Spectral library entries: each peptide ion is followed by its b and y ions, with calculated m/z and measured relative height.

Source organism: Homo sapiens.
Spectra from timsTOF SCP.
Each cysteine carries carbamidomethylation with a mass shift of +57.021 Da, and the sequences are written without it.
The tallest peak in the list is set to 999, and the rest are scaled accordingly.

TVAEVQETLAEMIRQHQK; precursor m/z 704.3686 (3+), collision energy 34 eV
401.203	407	b4
412.230	621	y3
500.271	708	b5
627.343	592	y10++
677.867	514	y11++
696.390	349	y5
742.388	999	y12++
786.409	475	b14++
806.417	582	y13++
809.474	262	y6
855.951	679	y14++
920.473	689	y15++
940.515	640	y7
955.991	524	y16++
1140.594	233	y9

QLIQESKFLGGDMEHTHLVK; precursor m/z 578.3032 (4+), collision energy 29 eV
242.150	658	b2
246.181	285	y2
355.234	721	b3
359.265	600	y3
367.719	594	y6++
432.240	379	y7++
483.293	316	b4
487.769	133	b8++
496.324	354	y4
497.761	493	y8++
555.274	360	y9++
583.785	809	y10++
597.372	392	y5
612.296	999	y11++
612.335	114	b5
668.838	474	y12++
734.431	639	y6
742.372	550	y13++
806.419	480	y14++
827.462	57	b7
849.935	335	y15++
863.473	278	y7
914.457	373	y16++
974.531	335	b8
1223.584	329	y11

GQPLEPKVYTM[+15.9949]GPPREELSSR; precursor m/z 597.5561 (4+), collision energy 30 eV
535.783	987	y9++
564.294	916	y10++
591.310	571	y5
622.320	738	b6
688.335	999	y12++
720.352	226	y6
769.867	690	y13++
819.401	309	y14++
931.975	262	y16++

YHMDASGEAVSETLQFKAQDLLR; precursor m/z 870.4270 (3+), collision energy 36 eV
274.102	512	b4++
288.203	396	y2
301.130	999	b2
401.287	429	y3
432.170	553	b3
446.169	553	b8++
516.314	545	y4
531.221	198	b10++
547.197	190	b4
574.737	396	b11++
616.362	462	y10++
618.234	264	b5
644.373	272	y5
666.885	603	y11++
689.783	487	b13++
705.266	578	b6
715.410	256	y6
810.354	438	b15++
843.505	859	y7
859.975	272	y15++
891.330	487	b8
962.367	603	b9
990.573	165	y8
996.523	462	y18++
1032.042	206	y19++
1061.436	446	b10
1118.632	272	y9
1155.076	405	y21++
1332.763	165	y11

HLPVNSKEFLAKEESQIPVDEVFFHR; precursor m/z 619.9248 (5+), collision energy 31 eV
251.150	398	b2
312.178	417	y2
388.724	496	b7++
417.716	509	y6++
447.271	86	b4
459.246	760	y3
475.230	423	y7++
526.780	380	b9++
573.291	466	y9++
606.315	999	y4
629.833	306	y10++
648.346	184	b6
705.383	405	y5
737.378	368	y12++
801.899	674	y13++
811.930	411	b14++
834.426	509	y6
855.446	264	b15++
919.476	368	b16++
949.453	208	y7
1048.521	153	y8
1052.552	165	b9
1145.574	184	y9
1165.636	276	b10

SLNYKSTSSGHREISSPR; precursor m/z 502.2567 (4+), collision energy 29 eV
422.735	708	y7++
446.236	690	y4
519.776	718	y9++
559.320	409	y5
563.292	372	y10++
581.778	999	b11++
606.325	463	b5
606.808	554	y11++
657.331	554	y12++
688.362	690	y6
700.847	754	y13++
764.895	590	y14++
824.408	182	b15++
846.427	245	y15++

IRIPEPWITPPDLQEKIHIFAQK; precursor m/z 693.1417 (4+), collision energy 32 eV
247.142	427	y4++
270.192	507	b2
275.171	463	y2
346.208	210	y3
353.716	159	b6++
383.277	601	b3
446.756	760	b7++
493.277	355	y4
503.298	319	b8++
553.821	319	b9++
606.361	384	y5
609.372	492	b5
621.354	319	y10++
677.896	362	y11++
706.425	282	b6
735.409	500	y12++
743.420	217	y6
783.936	427	y13++
832.462	999	y14++
856.504	652	y7
882.986	500	y15++
892.504	152	b7
893.480	253	b15++
984.599	65	y8
1005.588	333	b8
1106.636	80	b9
1113.641	159	y9
1300.741	65	b11

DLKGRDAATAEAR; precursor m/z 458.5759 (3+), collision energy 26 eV
223.622	599	y4++
246.156	838	y2
378.704	77	b7++
446.236	430	y4
509.257	768	y10++
547.283	507	y5
573.305	999	y11++
804.385	377	y8